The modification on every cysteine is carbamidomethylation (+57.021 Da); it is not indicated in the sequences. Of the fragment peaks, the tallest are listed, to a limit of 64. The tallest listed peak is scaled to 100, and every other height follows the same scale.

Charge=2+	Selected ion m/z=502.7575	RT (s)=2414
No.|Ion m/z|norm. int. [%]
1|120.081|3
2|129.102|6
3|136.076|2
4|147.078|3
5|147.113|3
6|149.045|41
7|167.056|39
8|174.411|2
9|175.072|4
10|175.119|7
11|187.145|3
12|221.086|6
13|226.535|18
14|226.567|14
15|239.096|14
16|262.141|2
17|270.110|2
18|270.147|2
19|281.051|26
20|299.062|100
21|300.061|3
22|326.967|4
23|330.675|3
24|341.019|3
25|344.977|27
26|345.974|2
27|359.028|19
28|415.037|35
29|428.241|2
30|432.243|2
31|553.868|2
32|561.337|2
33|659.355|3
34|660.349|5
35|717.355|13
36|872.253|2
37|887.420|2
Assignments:
147.113	y1
262.141	y2
432.243	y4
660.349	y6
330.675	y6^2
717.355	y7
175.072	b2
129.102	y1-H2O
270.147	b3-H2O
147.078	a2
Ranked matches:
  SSLGPMGLDK - fairly confident, 90%
Mods: none; Monoisotopic mass: 1003.5008 Da; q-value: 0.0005; Neutral mass: 1003.500 Da; Order taken from the database: P5-M6, G7-L8

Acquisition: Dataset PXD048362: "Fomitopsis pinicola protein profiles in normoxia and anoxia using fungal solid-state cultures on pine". Organism(s): Fomitopsis pinicola. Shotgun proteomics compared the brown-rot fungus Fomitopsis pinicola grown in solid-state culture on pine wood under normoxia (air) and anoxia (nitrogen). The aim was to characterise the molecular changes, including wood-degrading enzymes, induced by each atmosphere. Digestion enzyme: trypsin. Instrument: Orbitrap Exploris 480.